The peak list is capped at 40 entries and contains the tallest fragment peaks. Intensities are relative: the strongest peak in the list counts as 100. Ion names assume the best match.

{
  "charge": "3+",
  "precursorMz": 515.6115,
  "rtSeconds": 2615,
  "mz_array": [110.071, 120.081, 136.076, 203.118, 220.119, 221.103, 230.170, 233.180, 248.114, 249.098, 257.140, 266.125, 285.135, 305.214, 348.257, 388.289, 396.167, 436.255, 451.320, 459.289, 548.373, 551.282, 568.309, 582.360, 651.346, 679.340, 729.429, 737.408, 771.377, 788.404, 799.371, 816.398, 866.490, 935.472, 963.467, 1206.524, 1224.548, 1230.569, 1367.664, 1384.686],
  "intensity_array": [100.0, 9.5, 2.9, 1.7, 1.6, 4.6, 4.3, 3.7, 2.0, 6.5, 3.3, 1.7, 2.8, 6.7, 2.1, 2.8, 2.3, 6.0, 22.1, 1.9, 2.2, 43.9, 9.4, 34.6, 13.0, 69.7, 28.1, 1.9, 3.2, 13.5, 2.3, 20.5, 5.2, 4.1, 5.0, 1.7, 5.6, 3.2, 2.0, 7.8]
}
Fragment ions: y1+ +K(tmtpro) = 451.320, y2+ +M = 582.360, y3+ +F = 729.429, y4+ +H = 866.490, b1+ +(tmtpro)-M = 436.255, b2+ +D = 551.282, b3+ +Q = 679.340, b4+ +H = 816.398, b5+ +F = 963.467, b4-NH3+ = 799.371, a3+ = 651.346, a4+ = 788.404, a5+ = 935.472, int HF-CO = 257.140, int QH = 266.125, int HF = 285.135, imm H = 110.071, imm F = 120.081, tag ion = 305.214
Sequence: (tmtpro)-MDQHFMK(tmtpro)
Match confidence: very strong
Other contenders: nothing close
Modified residues: a TMTpro tag on the N-terminus and a TMTpro tag on K7; Explained intensity: 84%; Bond coverage: 6 of 6; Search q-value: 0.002; Species: Rattus norvegicus; Peptide ends: one end was not made by the enzyme

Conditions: Sample from Rattus norvegicus. Sample conditions: material: hippocampus; time: aged (70 weeks old at start); tmt mix: ethanol gavage and water gavage rats; fraction: 8. Cleaved with trypsin. Instrument: Q Exactive HF.